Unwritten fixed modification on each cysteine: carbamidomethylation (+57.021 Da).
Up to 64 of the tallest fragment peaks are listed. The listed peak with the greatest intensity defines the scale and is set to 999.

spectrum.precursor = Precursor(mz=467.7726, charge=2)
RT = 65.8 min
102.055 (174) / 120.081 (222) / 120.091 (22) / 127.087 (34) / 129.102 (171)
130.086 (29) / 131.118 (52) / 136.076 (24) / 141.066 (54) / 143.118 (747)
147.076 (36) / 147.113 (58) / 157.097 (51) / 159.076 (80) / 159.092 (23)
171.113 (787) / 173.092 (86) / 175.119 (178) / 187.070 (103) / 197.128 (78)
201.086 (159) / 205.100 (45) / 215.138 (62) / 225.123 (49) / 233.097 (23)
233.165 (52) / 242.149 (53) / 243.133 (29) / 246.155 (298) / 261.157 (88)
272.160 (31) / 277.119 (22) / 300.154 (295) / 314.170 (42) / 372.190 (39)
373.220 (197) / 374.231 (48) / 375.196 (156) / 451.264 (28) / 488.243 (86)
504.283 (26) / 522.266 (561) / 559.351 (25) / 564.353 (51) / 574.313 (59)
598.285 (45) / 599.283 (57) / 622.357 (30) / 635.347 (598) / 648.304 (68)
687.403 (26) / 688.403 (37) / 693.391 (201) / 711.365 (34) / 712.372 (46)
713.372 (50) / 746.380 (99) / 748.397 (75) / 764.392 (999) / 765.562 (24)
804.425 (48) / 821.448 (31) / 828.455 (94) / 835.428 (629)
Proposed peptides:
#1 LQEIYLR	high
PTMs: none
Calculated monoisotopic mass: 933.5284 Da
Precursor mass error: +2.4 ppm
Intensity explained: 10%
Bond coverage: 5 of 6
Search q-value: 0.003
Neutral mass: 933.531 Da
Order taken from the database: Y5-L6
Assignments: y1 (175.119), y3 (451.264), y4 (564.353), y5 (693.391), y6 (821.448), b2 (242.149), y6-NH3 (804.425), b2-NH3 (225.123), immonium E (102.055), immonium Y (136.076)
Probably mixed in: VAELFEAR/2 at m/z 467.75, with b2 (171.113), y2 (246.155), b3 (300.154), y3 (375.196), y4 (522.266), y5 (635.347), y6 (764.392), y7 (835.428)

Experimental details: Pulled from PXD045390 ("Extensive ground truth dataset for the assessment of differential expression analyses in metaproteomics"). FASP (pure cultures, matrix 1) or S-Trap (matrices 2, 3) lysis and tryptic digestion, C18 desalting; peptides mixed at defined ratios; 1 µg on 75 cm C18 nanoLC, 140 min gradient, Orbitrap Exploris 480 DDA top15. The peptides result from digestion with trypsin. Acquired on Orbitrap Exploris 480 with HCD.